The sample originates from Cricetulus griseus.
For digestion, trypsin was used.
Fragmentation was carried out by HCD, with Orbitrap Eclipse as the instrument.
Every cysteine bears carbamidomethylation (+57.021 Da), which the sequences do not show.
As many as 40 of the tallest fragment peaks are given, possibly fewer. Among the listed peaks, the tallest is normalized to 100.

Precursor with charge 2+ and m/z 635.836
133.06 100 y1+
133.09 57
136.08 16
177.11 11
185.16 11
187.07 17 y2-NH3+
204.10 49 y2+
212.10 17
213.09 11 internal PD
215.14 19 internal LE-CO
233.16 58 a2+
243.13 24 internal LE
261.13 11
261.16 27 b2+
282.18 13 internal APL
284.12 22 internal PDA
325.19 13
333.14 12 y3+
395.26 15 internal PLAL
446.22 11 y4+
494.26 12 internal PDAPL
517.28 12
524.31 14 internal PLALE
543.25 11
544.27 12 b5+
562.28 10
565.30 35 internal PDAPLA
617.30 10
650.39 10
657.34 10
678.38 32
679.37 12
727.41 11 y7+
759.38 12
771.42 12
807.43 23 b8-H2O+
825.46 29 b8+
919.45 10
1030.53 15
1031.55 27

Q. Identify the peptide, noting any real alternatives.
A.
- LFPDAPLALEAN, 99%

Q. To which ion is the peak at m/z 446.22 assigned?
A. m/z 446.22 corresponds to y4+, i.e. the last 4 residues (LEAN), charge 1+.

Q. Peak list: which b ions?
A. b2, b5 and b8.

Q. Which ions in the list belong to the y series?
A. y1, y2, y3, y4 and y7.